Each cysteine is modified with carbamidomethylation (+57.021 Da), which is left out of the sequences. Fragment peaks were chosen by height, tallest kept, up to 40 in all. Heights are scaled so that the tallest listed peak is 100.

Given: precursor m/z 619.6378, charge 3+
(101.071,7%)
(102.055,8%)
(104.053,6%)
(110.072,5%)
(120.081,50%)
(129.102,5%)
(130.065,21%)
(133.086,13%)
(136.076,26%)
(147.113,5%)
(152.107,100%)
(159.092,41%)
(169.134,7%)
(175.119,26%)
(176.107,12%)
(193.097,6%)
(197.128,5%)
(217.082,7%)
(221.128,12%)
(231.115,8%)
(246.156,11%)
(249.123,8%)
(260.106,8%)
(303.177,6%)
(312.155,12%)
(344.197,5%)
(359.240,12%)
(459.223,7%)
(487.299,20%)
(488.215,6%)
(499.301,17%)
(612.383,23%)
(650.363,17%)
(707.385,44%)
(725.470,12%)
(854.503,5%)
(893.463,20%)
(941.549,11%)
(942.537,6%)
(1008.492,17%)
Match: FTEGAFK(cr)DWGYQLAR, probability 99%
Mods: crotonylation on K7
Elemental formula: C88H121N21O24
Share of listed intensity explained: 56%
Backbone bonds with an ion: 9 of 14
From protein: Isocitrate dehydrogenase [NADP] (icd, P08200)
Residues: 236-250
Taxon: Escherichia coli
Peak identities: y1 at 175.12 | y2 at 246.16 | y3 at 359.24 | y4 at 487.30 | y5 at 650.36 | y6 at 707.39 | y7 at 893.46 | y8 at 1008.49 | b2 at 249.12 | b2-H2O at 231.12 | b5-H2O at 488.22 | a2 at 221.13 | int. K(cr)D at 312.16 | int. FK(cr) at 344.20 | int. FK(cr)D at 459.22 | imm. Q at 101.07 | imm. E at 102.06 | imm. F at 120.08 | imm. Y at 136.08 | imm. W at 159.09

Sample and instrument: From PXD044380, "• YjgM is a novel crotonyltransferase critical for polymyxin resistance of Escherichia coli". Sampled organism(s): Escherichia coli. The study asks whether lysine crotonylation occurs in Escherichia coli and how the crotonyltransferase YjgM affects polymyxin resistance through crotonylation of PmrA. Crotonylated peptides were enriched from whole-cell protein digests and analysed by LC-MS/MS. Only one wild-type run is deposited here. Conditions of this sample: material: whole-cell protein; genotype: wild type; extract: crotonyl-lysine peptide enrichment. Proteolysis: trypsin. Mass spectrometer Q Exactive, fragmentation HCD.